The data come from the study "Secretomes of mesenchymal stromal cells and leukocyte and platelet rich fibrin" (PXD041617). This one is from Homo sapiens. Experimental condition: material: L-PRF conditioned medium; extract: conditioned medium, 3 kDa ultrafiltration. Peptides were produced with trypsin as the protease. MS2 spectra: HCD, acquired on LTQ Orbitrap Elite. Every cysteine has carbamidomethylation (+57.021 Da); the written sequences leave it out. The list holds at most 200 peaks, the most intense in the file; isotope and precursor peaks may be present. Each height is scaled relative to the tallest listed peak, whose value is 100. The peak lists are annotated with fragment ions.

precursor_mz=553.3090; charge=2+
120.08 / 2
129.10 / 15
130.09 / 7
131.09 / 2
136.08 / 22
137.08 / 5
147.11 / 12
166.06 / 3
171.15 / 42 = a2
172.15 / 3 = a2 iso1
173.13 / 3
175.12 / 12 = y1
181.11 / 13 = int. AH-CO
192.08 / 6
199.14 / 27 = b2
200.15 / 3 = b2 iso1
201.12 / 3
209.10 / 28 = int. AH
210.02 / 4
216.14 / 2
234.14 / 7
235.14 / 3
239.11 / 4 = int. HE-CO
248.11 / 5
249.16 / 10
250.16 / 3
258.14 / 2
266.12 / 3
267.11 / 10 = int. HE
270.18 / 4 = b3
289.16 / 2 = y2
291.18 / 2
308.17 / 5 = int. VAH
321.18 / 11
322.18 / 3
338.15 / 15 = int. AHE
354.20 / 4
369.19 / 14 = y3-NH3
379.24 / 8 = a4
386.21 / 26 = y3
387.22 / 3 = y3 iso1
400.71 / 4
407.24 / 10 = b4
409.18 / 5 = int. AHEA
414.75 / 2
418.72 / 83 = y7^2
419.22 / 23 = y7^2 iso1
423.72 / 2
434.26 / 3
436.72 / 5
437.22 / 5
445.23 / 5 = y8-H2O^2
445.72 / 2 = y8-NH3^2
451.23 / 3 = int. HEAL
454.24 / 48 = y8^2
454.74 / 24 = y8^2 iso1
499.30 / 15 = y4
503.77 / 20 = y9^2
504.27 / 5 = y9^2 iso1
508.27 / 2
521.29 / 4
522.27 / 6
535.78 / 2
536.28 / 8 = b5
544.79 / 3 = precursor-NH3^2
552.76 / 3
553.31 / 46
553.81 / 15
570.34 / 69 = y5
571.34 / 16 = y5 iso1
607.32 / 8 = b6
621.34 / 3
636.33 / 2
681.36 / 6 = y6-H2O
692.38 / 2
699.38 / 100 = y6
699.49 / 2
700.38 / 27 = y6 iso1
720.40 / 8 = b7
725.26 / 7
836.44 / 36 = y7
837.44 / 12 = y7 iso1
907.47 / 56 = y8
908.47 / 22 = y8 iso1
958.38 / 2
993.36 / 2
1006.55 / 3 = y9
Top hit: VVAHEALPNR
Certainty: 0.99
Elemental formula: C48H80N16O14; Calculated mass: 1104.6040 Da; Error: -0.5 ppm; Explained intensity: 76%; Bonds covered: 9 of 9; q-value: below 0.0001; Termini: one end was not made by the enzyme; Order taken from the database: none